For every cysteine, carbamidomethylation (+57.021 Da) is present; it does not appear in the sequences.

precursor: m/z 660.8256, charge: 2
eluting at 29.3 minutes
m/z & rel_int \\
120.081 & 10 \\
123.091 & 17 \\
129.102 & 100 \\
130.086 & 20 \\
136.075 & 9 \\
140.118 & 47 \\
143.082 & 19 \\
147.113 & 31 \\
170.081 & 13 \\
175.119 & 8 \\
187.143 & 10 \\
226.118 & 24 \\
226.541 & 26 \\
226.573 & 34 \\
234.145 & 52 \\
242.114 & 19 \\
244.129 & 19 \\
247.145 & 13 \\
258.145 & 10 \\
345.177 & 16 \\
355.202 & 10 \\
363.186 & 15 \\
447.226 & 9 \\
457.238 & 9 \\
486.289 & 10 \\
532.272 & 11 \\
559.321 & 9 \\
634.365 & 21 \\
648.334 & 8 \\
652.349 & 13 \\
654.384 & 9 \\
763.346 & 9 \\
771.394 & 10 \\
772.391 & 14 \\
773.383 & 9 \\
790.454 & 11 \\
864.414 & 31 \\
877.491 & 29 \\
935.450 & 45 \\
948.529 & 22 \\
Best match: AADKASDWLESK
Posterior probability: 0.99
Modifications: none
Monoisotopic mass: 1319.6357 Da
Explained intensity: 43%
Bond coverage: 7 of 11
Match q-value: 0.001
Fragment assignments:
mz,ion
129.102,y1-H2O
130.086,y1-NH3
143.082,b2
147.113,y1
234.145,y2
345.177,y3-H2O
363.186,y3
457.238,b5
532.272,y9(2+)
864.414,y7
935.450,y8

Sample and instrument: Taxonomy: Arabidopsis thaliana. The protease used was trypsin. Peptides were fragmented with HCD and the spectra were recorded on Orbitrap Exploris 480.